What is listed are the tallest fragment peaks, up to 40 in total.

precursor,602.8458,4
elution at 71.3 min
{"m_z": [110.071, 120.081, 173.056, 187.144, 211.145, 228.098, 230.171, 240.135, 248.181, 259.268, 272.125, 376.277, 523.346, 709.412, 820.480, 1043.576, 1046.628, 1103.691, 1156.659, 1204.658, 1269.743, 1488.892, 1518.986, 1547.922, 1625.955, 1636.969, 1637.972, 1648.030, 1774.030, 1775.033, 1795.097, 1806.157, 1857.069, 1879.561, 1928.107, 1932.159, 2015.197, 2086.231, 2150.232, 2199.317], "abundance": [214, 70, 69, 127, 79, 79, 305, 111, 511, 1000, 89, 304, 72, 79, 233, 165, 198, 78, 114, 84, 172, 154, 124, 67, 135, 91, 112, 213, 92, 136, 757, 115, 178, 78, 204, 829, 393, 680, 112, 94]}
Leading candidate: (tmt)-K(tmt)GDHM(ox)LLPYGLGEFK(tmt)
Assignment confidence: 90%
Alternative assignments: none found
Mods: a TMT 6/10/11-plex tag on the N-terminus, a TMT 6/10/11-plex tag on K1, oxidation on M5 and a TMT 6/10/11-plex tag on K15; Calculated monoisotopic mass: 2407.3542 Da; Precursor mass error: -0.1 ppm; Matched intensity: 17%; Bonds covered: 6 of 14; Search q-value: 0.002; Protein: Mannose-6-phosphate isomerase ManA (manA, O31646); Taxon: Bacillus subtilis; Measured neutral mass: 2407.354 Da; Stretches of unproven order: K1-M5, P8-L11, G12-E13
Peak labels: 110.07 [Imm-H], 120.08 [Imm-F], 230.17 [intact tag], 376.28 [y1], 523.35 [y2], 709.41 [y4], 1043.58 [b5], 1156.66 [b6], 1269.74 [b7]

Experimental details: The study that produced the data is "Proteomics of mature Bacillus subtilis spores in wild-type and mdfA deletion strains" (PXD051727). Organism: Bacillus subtilis PY79. Recorded for this sample: strain: PY79; material: mature spores; extract: high pH reversed-phase peptide fraction; fraction: 7. Protein digestion was performed with trypsin. Mass spectrometer used: Orbitrap Fusion.